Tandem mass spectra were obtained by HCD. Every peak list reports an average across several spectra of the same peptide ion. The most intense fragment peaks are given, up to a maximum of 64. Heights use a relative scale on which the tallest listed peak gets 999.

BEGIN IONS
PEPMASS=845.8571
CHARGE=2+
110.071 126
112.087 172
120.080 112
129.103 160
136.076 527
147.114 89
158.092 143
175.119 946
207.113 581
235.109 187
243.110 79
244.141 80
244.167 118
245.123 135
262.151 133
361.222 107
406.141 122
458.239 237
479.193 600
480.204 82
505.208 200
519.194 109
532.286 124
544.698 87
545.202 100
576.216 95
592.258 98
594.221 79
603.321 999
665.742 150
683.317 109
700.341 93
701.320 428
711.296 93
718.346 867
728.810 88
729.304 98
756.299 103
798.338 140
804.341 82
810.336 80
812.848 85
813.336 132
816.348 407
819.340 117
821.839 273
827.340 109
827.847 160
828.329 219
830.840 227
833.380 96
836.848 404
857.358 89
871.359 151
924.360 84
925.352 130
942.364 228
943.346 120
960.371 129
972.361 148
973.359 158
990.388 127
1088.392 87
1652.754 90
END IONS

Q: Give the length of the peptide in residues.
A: Residue count: 17.

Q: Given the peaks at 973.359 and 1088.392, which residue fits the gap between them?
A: With a residue mass of 115.027, aspartate (D) matches the gap of 115.033.

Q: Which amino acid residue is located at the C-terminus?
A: R (arginine).

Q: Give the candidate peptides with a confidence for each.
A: AYSGEGAIADDAGNVSR with a potassium ion in place of a proton (+37.956 Da) (unlocalised) (very strong, 99%)

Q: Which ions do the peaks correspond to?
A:
603.32 → y6
175.12 → y1
718.35 → y7
207.11 → a2
136.08 → immonium Y
701.32 → y7-NH3
836.85 → p-H2O++
458.24 → y4-NH3
942.36 → y9
235.11 → b2
112.09 → immonium R-NH3
973.36 → b10
158.09 → y1-NH3
245.12 → y2-NH3
262.15 → y2
925.35 → y9-NH3
532.29 → y5
361.22 → y3
729.30 → y15++ isotope
592.26 → y12++
700.34 → y7-H2O
728.81 → y15++
1088.39 → b11
924.36 → y9-H2O
244.14 → y2-H2O
810.34 → y16++
243.11 → internal AGN

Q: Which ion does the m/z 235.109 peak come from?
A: Identity of m/z 235.109: b2 - the first 2 residues (AY), charge 1+.

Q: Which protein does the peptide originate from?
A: Long-chain fatty acid transport protein (fadL, P10384), residues 41 to 57.

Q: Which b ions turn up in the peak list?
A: b2, b10 and b11.